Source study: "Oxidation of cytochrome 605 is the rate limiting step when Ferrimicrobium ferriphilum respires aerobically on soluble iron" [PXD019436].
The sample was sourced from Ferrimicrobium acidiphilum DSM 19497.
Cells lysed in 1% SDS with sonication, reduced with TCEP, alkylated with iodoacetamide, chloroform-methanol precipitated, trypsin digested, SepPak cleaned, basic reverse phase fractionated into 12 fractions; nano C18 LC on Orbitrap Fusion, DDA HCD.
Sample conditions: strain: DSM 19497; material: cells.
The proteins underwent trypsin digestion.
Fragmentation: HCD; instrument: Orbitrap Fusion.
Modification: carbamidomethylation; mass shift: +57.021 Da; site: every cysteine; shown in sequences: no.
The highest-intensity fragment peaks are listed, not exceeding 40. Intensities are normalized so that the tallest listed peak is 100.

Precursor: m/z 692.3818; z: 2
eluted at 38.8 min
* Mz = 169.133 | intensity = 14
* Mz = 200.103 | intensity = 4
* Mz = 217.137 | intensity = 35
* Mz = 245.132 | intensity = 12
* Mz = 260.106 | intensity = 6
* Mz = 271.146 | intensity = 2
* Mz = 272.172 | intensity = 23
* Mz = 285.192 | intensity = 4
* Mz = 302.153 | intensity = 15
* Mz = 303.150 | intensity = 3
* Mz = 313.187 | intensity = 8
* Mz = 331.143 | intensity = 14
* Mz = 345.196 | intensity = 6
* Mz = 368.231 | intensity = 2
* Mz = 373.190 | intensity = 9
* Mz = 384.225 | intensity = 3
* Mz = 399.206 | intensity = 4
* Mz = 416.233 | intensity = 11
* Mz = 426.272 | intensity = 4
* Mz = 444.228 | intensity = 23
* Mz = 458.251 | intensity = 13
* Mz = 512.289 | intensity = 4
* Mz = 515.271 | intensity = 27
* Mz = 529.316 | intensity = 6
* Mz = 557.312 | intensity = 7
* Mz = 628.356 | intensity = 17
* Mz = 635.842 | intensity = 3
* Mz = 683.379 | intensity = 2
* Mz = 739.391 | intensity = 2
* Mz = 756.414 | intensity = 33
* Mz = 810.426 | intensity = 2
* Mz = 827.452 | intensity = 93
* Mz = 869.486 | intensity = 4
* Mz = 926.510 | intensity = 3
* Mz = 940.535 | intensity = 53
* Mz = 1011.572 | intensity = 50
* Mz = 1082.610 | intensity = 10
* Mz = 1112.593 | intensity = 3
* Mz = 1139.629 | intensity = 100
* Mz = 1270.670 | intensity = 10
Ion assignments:
- y_2, 272.172
- y_3, 458.251
- y_4, 515.271
- y_7, 827.452
- y_8, 940.535
- y_9, 1011.572
- y_10, 1082.610
- y_11, 1139.629
- y_12, 1270.670
- y_12(2+), 635.842
- b_2, 245.132
- b_3, 302.153
- b_4, 373.190
- b_5, 444.228
- b_6, 557.312
- b_8, 756.414
- b_9, 869.486
- b_10, 926.510
- b_11, 1112.593
- y_7-NH3, 810.426
- a_2, 217.137
- a_4, 345.196
- a_5, 416.233
- a_6, 529.316
- parent-H2O(2+), 683.379
- int(AQ), 200.103
- int(MGA), 260.106
- int(IAQ), 313.187
- int(MGAA), 331.143
- int(AIAQ), 384.225
- int(IAQL), 426.272
Candidate: IMGAAIAQLGWPR [0.99]
Precursor error: -0.2 ppm
Share of listed intensity explained: 92%
Stretches of unproven order: A7-Q8, P12-R13